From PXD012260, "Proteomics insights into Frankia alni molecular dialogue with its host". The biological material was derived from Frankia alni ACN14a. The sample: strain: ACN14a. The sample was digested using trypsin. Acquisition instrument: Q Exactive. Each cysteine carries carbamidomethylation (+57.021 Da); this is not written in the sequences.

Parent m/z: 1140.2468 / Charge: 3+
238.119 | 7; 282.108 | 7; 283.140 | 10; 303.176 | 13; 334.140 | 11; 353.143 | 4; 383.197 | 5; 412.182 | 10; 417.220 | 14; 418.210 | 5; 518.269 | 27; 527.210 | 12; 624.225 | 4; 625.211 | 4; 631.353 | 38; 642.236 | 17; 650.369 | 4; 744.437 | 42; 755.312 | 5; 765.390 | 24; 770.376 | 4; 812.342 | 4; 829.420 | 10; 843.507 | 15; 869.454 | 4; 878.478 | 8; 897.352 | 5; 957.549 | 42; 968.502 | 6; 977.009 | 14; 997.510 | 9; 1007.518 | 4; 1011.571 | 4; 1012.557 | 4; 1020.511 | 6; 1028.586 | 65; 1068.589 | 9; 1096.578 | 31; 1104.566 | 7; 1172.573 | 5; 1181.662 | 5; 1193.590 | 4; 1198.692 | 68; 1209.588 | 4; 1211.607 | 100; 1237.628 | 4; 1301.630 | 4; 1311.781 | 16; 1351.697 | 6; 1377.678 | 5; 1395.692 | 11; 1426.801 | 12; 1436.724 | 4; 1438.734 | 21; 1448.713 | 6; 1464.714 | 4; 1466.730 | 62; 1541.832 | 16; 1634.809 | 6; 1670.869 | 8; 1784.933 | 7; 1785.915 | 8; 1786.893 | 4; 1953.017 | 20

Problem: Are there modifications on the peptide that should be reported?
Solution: No modifications to list.

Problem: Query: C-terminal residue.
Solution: It is arginine (R).

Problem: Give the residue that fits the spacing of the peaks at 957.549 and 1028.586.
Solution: Gap of 71.037 observed, consistent with residue mass 71.037 for alanine (A).

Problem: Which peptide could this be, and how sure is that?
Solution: {"GFELPREPAVDPSAPANEDDLGLANVILTNGAR": 0.99}

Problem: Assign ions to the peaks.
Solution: {"y3": 303.176, "y4": 417.220, "y5": 518.269, "y6": 631.353, "y7": 744.437, "y8": 843.507, "y9": 957.549, "y10": 1028.586, "y12": 1198.692, "y13": 1311.781, "y14": 1426.801, "y15": 1541.832, "y16": 1670.869, "y19": 1953.017, "y19 2+": 977.009, "y22 2+": 1104.566, "b3": 334.140, "b7": 829.420, "b9": 997.510, "b10": 1096.578, "b11": 1211.607, "b13": 1395.692, "b14": 1466.730, "b16": 1634.809, "y12-NH3": 1181.662, "y19-NH3 2+": 968.502, "b11-H2O": 1193.590, "b13-H2O": 1377.678, "b14-H2O": 1448.713, "a10": 1068.589, "a14": 1438.734, "internal PAN": 283.140, "internal PANE": 412.182, "internal PANED": 527.210, "internal PANEDD": 642.236}

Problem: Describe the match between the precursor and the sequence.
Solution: theoretical_mz=1140.2461; error=+0.6 ppm.